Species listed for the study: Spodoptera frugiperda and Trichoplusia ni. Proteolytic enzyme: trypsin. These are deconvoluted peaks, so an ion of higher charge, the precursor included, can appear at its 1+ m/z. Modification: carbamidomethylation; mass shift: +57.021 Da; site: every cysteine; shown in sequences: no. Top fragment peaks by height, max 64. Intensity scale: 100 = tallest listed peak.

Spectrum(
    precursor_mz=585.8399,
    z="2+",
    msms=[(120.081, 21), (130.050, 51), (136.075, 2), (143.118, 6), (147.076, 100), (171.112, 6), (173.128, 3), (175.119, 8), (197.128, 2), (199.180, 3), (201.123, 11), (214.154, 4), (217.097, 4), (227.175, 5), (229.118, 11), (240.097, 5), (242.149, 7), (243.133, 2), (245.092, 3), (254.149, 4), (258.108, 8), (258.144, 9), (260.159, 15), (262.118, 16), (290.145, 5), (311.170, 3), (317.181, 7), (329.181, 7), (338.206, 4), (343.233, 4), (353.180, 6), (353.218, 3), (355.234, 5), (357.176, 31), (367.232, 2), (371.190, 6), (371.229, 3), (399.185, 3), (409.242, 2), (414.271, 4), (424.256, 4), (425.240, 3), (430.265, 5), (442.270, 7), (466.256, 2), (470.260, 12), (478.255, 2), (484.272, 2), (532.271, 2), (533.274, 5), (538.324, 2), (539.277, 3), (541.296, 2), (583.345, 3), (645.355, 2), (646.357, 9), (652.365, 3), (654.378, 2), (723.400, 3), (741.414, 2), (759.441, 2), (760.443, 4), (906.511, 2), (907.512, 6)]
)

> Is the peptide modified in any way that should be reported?
No, there is none to report.

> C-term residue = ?
Glutamine, Q.

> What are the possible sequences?
VEQLIASIGLQ
Match probability: 0.99
Also possible: -

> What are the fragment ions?
147.08 y1, 260.16 y2, 317.18 y3, 430.27 y4, 229.12 b2, 357.18 b3, 470.26 b4, 583.35 b5, 654.38 b6, 741.41 b7, 130.05 y1-NH3, 242.15 y2-H2O, 243.13 y2-NH3, 723.40 b7-H2O, 201.12 a2, 329.18 a3, 143.12 int(IG-CO), 171.11 int(IG), 199.18 int(LI-CO), 227.18 int(LI), 240.10 int(EQ-H2O), 258.11 int(EQ), 258.14 int(SIG), 353.18 int(EQL-H2O), 355.23 int(QLI), 371.19 int(EQL), 371.23 int(SIGL), 484.27 int(EQLI)

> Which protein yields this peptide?
SFRICE_037885 (SFRICE_037885, A0A2H1WH92, Spodoptera frugiperda), residues 81 to 91 (not unique: other genes encoding it, 1).